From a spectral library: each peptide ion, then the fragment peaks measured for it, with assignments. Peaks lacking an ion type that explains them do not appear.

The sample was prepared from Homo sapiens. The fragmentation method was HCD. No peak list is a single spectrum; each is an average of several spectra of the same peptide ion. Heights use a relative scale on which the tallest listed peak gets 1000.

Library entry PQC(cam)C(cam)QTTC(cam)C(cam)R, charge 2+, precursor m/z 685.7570
101.071:48 = Q immonium,112.087:34 = R-NH3 immonium,133.043:293 = C(cam) immonium,158.092:22 = y1-NH3,175.119:286 = y1,
198.124:365 = a2,209.092:29 = b2-NH3,226.119:938 = b2,289.097:135 = internal QC(cam),318.124:67 = y2-NH3,
321.069:94 = internal C(cam)C(cam),335.150:198 = y2,358.155:60 = a3,386.150:252 = b3,449.128:68 = internal QC(cam)C(cam),
478.155:61 = y3-NH3,495.181:256 = y3,546.181:37 = b4,596.229:390 = y4,628.226:233 = y9-H2O 2+,
674.239:25 = b5,677.246:200 = precursor-NH3 2+,697.276:524 = y5,808.310:97 = y6-NH3,825.335:318 = y6,
968.342:38 = y7-NH3,985.366:502 = y7,1128.374:65 = y8-NH3,1145.396:1000 = y8,1256.429:147 = y9-NH3,
1273.454:168 = y9
Match probability: 0.99